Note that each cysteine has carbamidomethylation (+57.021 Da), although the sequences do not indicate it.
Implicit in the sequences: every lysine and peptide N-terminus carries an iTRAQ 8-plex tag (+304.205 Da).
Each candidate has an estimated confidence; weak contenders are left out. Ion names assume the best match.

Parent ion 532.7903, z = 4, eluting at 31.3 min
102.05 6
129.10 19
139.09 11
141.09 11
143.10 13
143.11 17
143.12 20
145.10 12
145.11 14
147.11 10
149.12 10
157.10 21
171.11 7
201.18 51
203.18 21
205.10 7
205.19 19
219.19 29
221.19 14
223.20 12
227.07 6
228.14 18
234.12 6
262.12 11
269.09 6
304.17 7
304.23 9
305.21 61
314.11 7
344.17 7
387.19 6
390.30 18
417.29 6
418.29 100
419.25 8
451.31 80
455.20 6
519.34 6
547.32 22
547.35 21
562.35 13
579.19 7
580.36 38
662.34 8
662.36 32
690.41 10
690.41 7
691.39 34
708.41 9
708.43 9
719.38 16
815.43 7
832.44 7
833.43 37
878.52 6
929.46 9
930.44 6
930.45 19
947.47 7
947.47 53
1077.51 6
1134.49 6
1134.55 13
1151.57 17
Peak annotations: 451.31 -> y1 +K, 580.36 -> y2 +E, 708.43 -> y3 +Q, 878.52 -> y5 +AV, 418.29 -> b1 +I, 547.35 -> b2 +E, 662.36 -> b3 +D, 719.38 -> b4 +G, 833.43 -> b5 +N, 947.47 -> b6 +N, 1151.57 -> b8 +FG, 562.35 -> y2-18, 690.41 -> y3-18, 691.39 -> y3-17, 815.43 -> b5-18, 929.46 -> b6-18, 930.45 -> b6-17, 1077.51 -> b7-17, 1134.55 -> b8-17, 390.30 -> a1, 519.34 -> a2, 129.10 -> int. GV-28, 143.12 -> int. VA-28, 157.10 -> int. GV, 171.11 -> int. VA, 205.10 -> int. FG, 228.14 -> int. VQ, 234.12 -> int. NF-28, 262.12 -> int. NF, 304.17 -> int. FGV, 102.05 -> Imm-E, 305.21 -> tag ion
Top hit: IEDGNNFGVAVQEK, 99%
PTMs: only the fixed ones
Theoretical neutral mass: 2127.1422 Da
Source protein: Proteasome activator complex subunit 1 (PSME1, A0ABI7ZZE2)
Protein positions: 142-155
Species: Felis catus
Order not shown by the fragments: F7-G8, A10-V11

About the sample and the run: Taxon: Felis catus. The sample: time: 7 days post-infection. Proteins were subjected to digestion with trypsin. What were the spectra measured on? TripleTOF 5600.